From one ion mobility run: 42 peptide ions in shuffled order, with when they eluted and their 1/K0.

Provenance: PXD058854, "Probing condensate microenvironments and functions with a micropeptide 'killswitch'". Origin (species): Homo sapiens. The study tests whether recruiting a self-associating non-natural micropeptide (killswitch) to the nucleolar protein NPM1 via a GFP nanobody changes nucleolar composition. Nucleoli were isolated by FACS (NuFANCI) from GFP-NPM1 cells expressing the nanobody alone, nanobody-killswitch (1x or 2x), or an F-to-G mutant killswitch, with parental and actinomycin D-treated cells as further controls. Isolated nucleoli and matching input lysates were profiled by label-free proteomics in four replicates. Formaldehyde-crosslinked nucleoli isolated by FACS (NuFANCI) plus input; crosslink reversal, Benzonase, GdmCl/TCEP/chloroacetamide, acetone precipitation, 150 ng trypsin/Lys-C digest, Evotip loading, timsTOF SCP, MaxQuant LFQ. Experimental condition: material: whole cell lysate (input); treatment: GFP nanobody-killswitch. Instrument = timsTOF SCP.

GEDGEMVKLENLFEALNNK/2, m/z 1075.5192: 55.3 min, 1/K0 1.229
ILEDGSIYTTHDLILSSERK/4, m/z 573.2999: 37.2 min, 1/K0 0.869
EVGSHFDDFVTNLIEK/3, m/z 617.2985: 48.9 min, 1/K0 0.832
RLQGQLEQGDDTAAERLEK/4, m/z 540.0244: 21.0 min, 1/K0 0.821
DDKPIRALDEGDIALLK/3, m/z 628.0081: 40.3 min, 1/K0 0.845
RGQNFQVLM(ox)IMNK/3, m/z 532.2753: 36.2 min, 1/K0 0.803
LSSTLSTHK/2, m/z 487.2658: 12.1 min, 1/K0 0.826
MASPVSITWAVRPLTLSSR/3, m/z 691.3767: 50.8 min, 1/K0 0.888
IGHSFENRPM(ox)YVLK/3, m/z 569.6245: 27.3 min, 1/K0 0.863
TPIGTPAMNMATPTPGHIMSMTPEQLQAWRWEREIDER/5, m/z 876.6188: 49.7 min, 1/K0 1.039
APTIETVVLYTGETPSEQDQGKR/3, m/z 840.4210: 39.5 min, 1/K0 0.981
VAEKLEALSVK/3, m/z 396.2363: 25.2 min, 1/K0 0.743
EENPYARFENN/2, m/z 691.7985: 23.9 min, 1/K0 0.943
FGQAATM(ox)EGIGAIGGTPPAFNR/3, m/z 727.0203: 44.0 min, 1/K0 0.995
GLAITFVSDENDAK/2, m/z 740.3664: 38.6 min, 1/K0 1.020
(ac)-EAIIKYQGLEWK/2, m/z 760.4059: 46.1 min, 1/K0 1.031
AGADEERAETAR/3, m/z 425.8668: 10.8 min, 1/K0 0.736
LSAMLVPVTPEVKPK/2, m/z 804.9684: 38.6 min, 1/K0 1.164
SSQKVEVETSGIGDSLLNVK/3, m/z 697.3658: 38.0 min, 1/K0 1.002
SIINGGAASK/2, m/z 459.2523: 15.2 min, 1/K0 0.794
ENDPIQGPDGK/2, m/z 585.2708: 15.5 min, 1/K0 0.876
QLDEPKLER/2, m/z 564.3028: 18.4 min, 1/K0 0.926
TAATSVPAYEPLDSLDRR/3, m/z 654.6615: 35.7 min, 1/K0 0.901
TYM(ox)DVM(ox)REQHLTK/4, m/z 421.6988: 27.1 min, 1/K0 0.734
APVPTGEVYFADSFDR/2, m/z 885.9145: 42.8 min, 1/K0 1.097
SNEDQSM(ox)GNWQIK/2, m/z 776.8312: 28.9 min, 1/K0 1.003
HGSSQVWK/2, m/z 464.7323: 11.9 min, 1/K0 0.810
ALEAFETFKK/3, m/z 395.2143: 29.7 min, 1/K0 0.708
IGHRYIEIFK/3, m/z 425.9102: 27.5 min, 1/K0 0.757
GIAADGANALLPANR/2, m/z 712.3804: 33.1 min, 1/K0 0.974
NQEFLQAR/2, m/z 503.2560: 20.3 min, 1/K0 0.848
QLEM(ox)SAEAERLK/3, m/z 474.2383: 24.7 min, 1/K0 0.793
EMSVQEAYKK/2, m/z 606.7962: 15.3 min, 1/K0 0.912
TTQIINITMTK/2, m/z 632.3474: 35.8 min, 1/K0 0.926
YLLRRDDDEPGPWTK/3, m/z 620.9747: 26.9 min, 1/K0 0.848
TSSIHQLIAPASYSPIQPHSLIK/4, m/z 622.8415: 41.0 min, 1/K0 0.909
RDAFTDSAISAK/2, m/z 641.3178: 19.7 min, 1/K0 0.957
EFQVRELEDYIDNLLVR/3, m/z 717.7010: 62.4 min, 1/K0 0.937
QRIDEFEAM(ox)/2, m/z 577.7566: 30.7 min, 1/K0 0.857
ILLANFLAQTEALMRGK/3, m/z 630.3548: 62.0 min, 1/K0 0.904
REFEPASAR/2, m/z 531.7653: 12.6 min, 1/K0 0.835
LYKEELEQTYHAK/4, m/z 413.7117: 18.8 min, 1/K0 0.754